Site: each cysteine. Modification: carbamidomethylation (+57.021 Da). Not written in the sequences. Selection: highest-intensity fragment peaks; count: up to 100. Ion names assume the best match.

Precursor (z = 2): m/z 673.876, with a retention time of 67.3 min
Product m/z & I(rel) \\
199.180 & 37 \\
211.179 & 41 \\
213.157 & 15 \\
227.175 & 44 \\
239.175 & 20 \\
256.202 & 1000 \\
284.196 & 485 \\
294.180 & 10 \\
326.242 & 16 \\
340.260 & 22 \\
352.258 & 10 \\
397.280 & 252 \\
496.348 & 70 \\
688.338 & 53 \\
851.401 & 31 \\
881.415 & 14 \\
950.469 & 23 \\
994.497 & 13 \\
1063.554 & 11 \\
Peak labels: 688.338 -> y5 | 851.401 -> y6 +Y | 950.469 -> y7 +V | 397.280 -> b4 | 496.348 -> b5 +V
Peptide call: LALVVYPWTQ[Deamidated]R
Certainty: 30%
Lower-ranked matches: LALVVYPWTQR[Deamidated], probability 30%; LAVLVYPWTQ[Deamidated]R, probability 5%

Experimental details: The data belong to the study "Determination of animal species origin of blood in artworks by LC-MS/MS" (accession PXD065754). Conditions of this sample: extract: tryptic peptide digest. Digested with trypsin. Spectrometer: timsTOF HT.